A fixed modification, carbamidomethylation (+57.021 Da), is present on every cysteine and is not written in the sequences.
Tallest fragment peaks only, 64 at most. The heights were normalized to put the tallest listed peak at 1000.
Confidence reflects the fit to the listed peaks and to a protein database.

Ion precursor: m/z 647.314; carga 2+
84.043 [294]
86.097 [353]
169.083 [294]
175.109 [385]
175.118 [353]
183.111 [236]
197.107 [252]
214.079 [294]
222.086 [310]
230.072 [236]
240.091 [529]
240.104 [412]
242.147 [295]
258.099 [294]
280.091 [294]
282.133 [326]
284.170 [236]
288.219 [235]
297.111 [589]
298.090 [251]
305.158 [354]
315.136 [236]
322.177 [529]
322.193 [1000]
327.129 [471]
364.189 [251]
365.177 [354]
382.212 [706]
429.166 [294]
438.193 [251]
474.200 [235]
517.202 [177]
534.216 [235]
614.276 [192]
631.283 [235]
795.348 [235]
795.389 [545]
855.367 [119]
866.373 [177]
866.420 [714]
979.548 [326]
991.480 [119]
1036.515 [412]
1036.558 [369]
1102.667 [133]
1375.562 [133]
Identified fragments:
175.118 y1 +R
322.193 y2 +F
795.389 y6
866.420 y7 +A
1036.515 y9 +GI
315.136 b3 +EQG
305.158 y2-NH3
631.283 y5-NH3
240.104 b2-H2O
474.200 internal FPND
86.097 immonium L/I
Putative peptide: EQGIAFPNDFR - 99%
PTMs: none
Formula: C58H84N16O18
Monoisotopic mass: 1292.6149 Da
Share of listed intensity explained: 32%
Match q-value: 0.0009
Order not shown by the fragments: E1-Q2, F6-D9

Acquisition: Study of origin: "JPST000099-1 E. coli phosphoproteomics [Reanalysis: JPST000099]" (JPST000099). The specimen is from Escherichia coli. Recorded for this sample: extract: phosphopeptide enrichment. Protease used: trypsin. MS instrument: TripleTOF 5600.